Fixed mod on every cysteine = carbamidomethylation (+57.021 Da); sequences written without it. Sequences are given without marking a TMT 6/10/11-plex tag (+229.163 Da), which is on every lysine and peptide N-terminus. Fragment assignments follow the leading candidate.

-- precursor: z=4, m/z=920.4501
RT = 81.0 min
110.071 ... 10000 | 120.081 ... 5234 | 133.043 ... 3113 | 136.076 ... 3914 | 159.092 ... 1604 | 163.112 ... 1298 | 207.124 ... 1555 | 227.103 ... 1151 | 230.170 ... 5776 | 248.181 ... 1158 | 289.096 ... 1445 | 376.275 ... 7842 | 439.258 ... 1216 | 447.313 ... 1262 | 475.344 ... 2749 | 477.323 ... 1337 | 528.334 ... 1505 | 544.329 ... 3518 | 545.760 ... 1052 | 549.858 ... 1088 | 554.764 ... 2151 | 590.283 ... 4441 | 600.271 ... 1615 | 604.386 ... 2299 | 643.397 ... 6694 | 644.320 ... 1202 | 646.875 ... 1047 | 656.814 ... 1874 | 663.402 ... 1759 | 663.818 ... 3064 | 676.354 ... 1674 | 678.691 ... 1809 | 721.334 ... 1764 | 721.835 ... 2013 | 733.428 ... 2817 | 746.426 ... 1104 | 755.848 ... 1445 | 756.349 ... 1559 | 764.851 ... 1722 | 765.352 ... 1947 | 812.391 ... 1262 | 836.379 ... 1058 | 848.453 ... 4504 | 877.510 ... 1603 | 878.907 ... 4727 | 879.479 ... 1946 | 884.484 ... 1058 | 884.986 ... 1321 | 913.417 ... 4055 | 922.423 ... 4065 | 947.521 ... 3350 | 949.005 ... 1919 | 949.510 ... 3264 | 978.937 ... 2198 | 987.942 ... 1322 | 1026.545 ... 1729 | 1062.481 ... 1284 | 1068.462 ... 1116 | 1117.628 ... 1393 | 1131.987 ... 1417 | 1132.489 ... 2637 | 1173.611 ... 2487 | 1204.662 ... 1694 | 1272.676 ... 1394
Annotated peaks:
m/z 376.275: y1
m/z 475.344: y2
m/z 604.386: y3
m/z 733.428: y4
m/z 848.453: y5
m/z 947.521: y6
m/z 1117.628: y8
m/z 1204.662: y9
m/z 676.354: b4
m/z 836.379: b5
m/z 1062.481: b7
m/z 600.271: b8^2
m/z 656.814: b9^2
m/z 721.334: b10^2
m/z 764.851: b11^2
m/z 878.907: b13^2
m/z 922.423: b14^2
m/z 987.942: b15^2
m/z 1131.987: b17^2
m/z 755.848: b11-H2O^2
m/z 812.391: b12-H2O^2
m/z 913.417: b14-H2O^2
m/z 978.937: b15-H2O^2
m/z 227.103: internal PE
m/z 289.096: internal CQ
m/z 110.071: imm. H
m/z 133.043: imm. C(cam)
m/z 230.170: tag ion
m/z 721.835: b10^2 iso1
m/z 756.349: b11-H2O^2 iso1
m/z 765.352: b11^2 iso1
m/z 1132.489: b17^2 iso1
Candidate sequences:
1. ISMDCPEHLESIDSMCQVLSGLVDEEVK (confident)
Modifications: only the fixed ones | Calculated mass: 3677.7703 Da | Backbone bonds with an ion: 19 of 27 | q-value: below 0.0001 | From protein: Lysophospholipase-like protein 1 (Lyplal1, E9QLB2) | Position in protein: 84-111 | Organism: Mus musculus | Residues the ladder does not order: I1-D4, P6-E7, I12-D13, C16-Q17, V18-L19, G21-L22

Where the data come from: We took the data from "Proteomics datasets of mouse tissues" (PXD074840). The sample under study is from Mus musculus. Conditions of this sample: strain: C57BL/6N; sex: male and female mixed in TMT set. Digestion was done with trypsin. For these measurements the instrument was Orbitrap Exploris 240 and fragmentation was done by HCD.